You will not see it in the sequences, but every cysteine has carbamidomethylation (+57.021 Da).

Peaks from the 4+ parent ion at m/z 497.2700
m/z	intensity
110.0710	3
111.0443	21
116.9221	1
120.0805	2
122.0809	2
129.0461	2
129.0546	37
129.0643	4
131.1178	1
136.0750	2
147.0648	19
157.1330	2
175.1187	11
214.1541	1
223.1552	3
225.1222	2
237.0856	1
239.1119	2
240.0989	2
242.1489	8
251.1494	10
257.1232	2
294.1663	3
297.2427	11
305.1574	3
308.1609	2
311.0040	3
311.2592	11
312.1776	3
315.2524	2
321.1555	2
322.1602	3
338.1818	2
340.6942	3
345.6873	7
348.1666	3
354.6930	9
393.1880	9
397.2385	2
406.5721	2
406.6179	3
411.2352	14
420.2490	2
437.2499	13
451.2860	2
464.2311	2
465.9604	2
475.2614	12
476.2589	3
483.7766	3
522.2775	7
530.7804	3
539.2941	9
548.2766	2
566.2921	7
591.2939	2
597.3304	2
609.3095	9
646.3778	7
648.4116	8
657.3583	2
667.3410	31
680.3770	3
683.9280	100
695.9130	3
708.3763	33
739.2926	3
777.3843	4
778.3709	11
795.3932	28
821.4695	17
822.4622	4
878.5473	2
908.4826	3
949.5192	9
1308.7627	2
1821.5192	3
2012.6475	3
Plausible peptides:
1. RHLDSVLQQLQTEVYR as its M+1 isotope (confidence 0.90)
Formula: C86H141N27O27
Calculated monoisotopic mass: 1984.0490 Da
Explained intensity: 47%
Bonds covered: 13 of 15
Source protein: Insulin-like growth factor-binding protein 6 (IGFBP6, P24592)
Position in protein: 165-180
Organism: Homo sapiens
Precursor neutral mass: 1985.051 Da (M+1 peak)
Order taken from the database: R1-H2, L3-D4
Peak identities: imm(H) 110.0710 | imm(Y) 136.0750 | y1 175.1187 | int. LQ-CO 214.1541 | int. HL-CO 223.1552 | int. LQ 242.1489 | int. HL 251.1494 | int. QQ 257.1232 | b2 294.1663 | b5++ 305.1574 | y2-NH3 321.1555 | y2 338.1818 | b6-H2O++ 345.6873 | b6++ 354.6930 | b7++ 411.2352 | y3 437.2499 | b8++ 475.2614 | b4 522.2775 | b9-NH3++ 530.7804 | b9++ 539.2941 | y4-H2O 548.2766 | y4 566.2921 | b5-H2O 591.2939 | b5 609.3095 | y5 667.3410 | b6 708.3763 | y6-H2O 777.3843 | y6-NH3 778.3709 | y6 795.3932 | b7 821.4695 | y7 908.4826 | b8 949.5192

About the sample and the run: Derived from Homo sapiens. Proteins were digested with trypsin. The fragmentation method was HCD.